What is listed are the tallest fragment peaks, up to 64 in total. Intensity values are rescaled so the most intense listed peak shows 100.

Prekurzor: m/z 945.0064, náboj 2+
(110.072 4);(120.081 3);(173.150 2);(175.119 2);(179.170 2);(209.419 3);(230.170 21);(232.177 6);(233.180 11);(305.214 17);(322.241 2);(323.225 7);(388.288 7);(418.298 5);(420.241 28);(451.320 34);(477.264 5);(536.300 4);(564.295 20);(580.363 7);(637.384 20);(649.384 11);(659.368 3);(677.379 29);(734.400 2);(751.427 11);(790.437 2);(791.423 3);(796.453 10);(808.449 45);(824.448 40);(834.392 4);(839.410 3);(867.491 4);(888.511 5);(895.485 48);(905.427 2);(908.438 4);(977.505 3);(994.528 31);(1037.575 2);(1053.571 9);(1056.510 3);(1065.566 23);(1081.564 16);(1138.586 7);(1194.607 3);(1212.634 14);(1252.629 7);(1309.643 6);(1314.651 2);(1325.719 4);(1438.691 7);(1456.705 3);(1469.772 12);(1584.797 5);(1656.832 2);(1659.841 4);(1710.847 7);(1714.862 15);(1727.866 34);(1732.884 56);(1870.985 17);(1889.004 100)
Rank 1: [+304.2071]-DGSLFAWGNGEK[+304.2071]
Posterior probability: 99%
Elemental formula: C73[13C]14H131N17[15N]4O25; Calculated monoisotopic mass: 1887.9976 Da; Precursor mass error: +0.3 ppm; Matched intensity: 71%; Bonds covered: 11 of 11; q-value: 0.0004; Species: Python bivittatus; Measured neutral mass: 1887.998 Da; Residues the ladder does not order: none
Peak annotations: 120.081 (immonium F); 305.214 (tag ion); 420.241 (b1); 451.320 (y1); 477.264 (b2); 536.300 (a3); 564.295 (b3); 580.363 (y2); 637.384 (y3); 649.384 (a4); 659.368 (b4-H2O); 677.379 (b4); 734.400 (y4-NH3); 751.427 (y4); 790.437 (y5-H2O); 791.423 (y5-NH3); 796.453 (a5); 808.449 (y5); 824.448 (b5); 867.491 (a6); 895.485 (b6); 977.505 (y6-NH3); 994.528 (y6); 1053.571 (a7); 1065.566 (y7); 1081.564 (b7); 1138.586 (b8); 1212.634 (y8); 1252.629 (b9); 1309.643 (b10); 1325.719 (y9); 1438.691 (b11); 1469.772 (y11); 1889.004 (p)

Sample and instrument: Sample from Python bivittatus. Sample conditions: material: heart ventricle tissue; mixed: pooled feeding timepoints (TMT multiplex). Cleavage enzyme: trypsin. The peptides were measured on Q Exactive HF-X. The peak lists were processed by MaxQuant, which moves fragments of known charge to their 1+ m/z.